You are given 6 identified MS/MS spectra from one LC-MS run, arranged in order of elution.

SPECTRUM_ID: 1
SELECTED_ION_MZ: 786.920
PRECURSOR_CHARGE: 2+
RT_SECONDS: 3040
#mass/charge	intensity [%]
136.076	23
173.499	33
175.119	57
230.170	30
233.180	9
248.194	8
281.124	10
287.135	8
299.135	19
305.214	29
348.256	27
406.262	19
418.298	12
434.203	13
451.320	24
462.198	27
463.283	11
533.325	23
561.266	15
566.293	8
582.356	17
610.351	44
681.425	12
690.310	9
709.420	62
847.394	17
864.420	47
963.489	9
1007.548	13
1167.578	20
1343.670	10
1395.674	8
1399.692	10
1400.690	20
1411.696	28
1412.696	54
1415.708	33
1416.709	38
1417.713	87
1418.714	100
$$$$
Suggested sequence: [+304.2071]-TGFVPSNYVER (firm)
Annotated peaks: {"imm. Y": 136.076, "y1": 175.119, "PSN-H2O internal": 281.124, "y2-NH3": 287.135, "PSN internal": 299.135, "cleaved tag": 305.214, "b1": 406.262, "PSNY internal": 462.198, "b2": 463.283, "PSNYV internal": 561.266, "y4": 566.293, "a3": 582.356, "b3": 610.351, "a4": 681.425, "PSNYVE internal": 690.310, "b4": 709.420, "y7-NH3": 847.394, "y7": 864.420, "y8": 963.489, "b7": 1007.548, "y10": 1167.578}

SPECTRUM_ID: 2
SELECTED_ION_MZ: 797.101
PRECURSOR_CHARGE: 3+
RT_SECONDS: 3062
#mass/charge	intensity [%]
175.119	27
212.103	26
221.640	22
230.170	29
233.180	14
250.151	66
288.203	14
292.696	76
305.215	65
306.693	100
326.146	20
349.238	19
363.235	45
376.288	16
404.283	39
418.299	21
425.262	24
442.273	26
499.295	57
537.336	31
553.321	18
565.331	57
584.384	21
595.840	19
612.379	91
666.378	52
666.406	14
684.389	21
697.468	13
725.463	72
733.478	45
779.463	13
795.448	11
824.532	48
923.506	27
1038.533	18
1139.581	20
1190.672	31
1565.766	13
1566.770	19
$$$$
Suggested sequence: [+304.2071]-HGLLVPNNTTDQELQHIR (firm)
Annotated peaks: {"y1": 175.119, "PN internal": 212.103, "b1(2+)": 221.640, "b2(2+)": 250.151, "y2": 288.203, "cleaved tag": 305.215, "b3(2+)": 306.693, "PNN internal": 326.146, "b4(2+)": 363.235, "y3": 425.262, "b1": 442.273, "b2": 499.295, "y4": 553.321, "a3": 584.384, "b3": 612.379, "y5": 666.406, "a4": 697.468, "b4": 725.463, "y6": 795.448, "b5": 824.532, "y7": 923.506, "y8": 1038.533, "y9": 1139.581, "y13": 1565.766, "y13+i": 1566.770}

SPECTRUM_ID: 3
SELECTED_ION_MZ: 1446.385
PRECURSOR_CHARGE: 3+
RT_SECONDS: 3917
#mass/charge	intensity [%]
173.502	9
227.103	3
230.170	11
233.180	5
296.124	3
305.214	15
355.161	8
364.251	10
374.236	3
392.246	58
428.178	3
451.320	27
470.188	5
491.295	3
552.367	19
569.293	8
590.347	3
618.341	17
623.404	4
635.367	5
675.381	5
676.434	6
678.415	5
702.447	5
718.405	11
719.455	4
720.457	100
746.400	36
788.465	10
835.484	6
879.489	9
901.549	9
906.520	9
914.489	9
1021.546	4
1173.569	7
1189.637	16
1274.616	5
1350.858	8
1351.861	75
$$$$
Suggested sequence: [+304.2071]-SPEQPAGSDTPSELVLSGHGPAAEASGAAGDPADADPATK[+304.2071] (good)
Annotated peaks: {"PE internal": 227.103, "cleaved tag": 305.214, "PEQ internal": 355.161, "a1": 364.251, "b1": 392.246, "PAGSD internal": 428.178, "y1": 451.320, "PADAD internal": 470.188, "y2": 552.367, "a3": 590.347, "b3": 618.341, "y3": 623.404, "y4-H2O": 702.447, "a4": 718.405, "y4": 720.457, "b4": 746.400, "y5": 835.484, "y6": 906.520, "b6": 914.489, "y7": 1021.546, "b9": 1173.569, "y9": 1189.637, "b10": 1274.616}

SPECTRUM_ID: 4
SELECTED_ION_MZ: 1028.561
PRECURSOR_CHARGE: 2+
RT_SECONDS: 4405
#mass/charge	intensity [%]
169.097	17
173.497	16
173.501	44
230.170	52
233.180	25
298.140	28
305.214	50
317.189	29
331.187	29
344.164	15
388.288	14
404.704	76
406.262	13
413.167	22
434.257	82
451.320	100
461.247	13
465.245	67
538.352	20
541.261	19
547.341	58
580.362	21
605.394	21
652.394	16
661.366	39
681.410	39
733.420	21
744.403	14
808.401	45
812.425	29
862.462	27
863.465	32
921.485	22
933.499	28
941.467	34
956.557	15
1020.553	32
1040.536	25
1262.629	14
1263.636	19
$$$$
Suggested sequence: [+304.2071]-ELWEASQNITEK[+304.2071] (firm)
Annotated peaks: {"cleaved tag": 305.214, "a1": 406.262, "b1": 434.257, "y1": 451.320, "b2": 547.341, "y2": 580.362, "y3": 681.410, "b3": 733.420, "b4": 862.462, "b5": 933.499, "b8": 1262.629, "b8+i": 1263.636}

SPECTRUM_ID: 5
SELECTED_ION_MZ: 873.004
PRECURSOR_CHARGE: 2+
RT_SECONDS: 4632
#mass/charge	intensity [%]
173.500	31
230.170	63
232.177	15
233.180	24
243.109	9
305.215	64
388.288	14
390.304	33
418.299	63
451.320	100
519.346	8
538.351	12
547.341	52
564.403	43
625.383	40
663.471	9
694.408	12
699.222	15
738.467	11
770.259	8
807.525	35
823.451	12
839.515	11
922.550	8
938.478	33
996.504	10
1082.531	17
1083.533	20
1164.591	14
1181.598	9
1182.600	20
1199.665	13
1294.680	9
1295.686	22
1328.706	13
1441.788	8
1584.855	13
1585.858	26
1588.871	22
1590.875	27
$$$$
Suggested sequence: [+304.2071]-LEFEDGSVLK[+304.2071] (firm)
Annotated peaks: {"cleaved tag": 305.215, "a1": 390.304, "b1": 418.299, "y1": 451.320, "a2": 519.346, "b2": 547.341, "y2": 564.403, "y3": 663.471, "b3": 694.408, "y5": 807.525, "b4": 823.451, "y6": 922.550, "b5": 938.478, "b7": 1082.531, "b7+i": 1083.533, "b8": 1181.598, "b9": 1294.680}

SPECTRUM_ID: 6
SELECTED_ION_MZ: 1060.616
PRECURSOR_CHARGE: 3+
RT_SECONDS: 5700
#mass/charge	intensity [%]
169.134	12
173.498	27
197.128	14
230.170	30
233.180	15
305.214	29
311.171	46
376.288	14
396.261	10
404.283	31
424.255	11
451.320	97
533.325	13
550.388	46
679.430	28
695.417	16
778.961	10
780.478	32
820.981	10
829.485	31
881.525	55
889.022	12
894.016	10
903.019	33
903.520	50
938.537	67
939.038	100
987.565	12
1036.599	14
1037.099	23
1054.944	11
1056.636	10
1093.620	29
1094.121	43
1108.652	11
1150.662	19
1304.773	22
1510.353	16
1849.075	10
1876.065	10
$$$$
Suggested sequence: [+304.2071]-VETGILRPGMVVTFAPVNITTEVK[+304.2071] (firm)
Annotated peaks: {"PV-CO internal": 169.134, "PV internal": 197.128, "cleaved tag": 305.214, "PVN internal": 311.171, "a1": 376.288, "b1": 404.283, "PVNI internal": 424.255, "y1": 451.320, "b2": 533.325, "y2": 550.388, "y3": 679.430, "b12(2+)": 778.961, "y4": 780.478, "b13(2+)": 829.485, "y5": 881.525, "b14-H2O(2+)": 894.016, "b14(2+)": 903.019, "b14(2+)+i": 903.520, "b15(2+)": 938.537, "b15(2+)+i": 939.038, "b17(2+)": 1036.599, "b17(2+)+i": 1037.099, "p-NH3(3+)": 1054.944, "b7-NH3": 1056.636, "b18(2+)": 1093.620, "b18(2+)+i": 1094.121, "y7": 1108.652, "y9": 1304.773, "b15": 1876.065}

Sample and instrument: The analysed material came from Rattus norvegicus. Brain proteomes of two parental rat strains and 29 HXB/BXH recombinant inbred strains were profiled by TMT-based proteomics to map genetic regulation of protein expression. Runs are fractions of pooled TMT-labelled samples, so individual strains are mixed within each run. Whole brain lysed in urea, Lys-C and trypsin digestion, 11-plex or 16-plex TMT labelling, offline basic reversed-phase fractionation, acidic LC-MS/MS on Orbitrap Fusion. Sample conditions: material: whole brain. Proteolysis was carried out with trypsin. MS/MS on Orbitrap Fusion, fragmentation by HCD.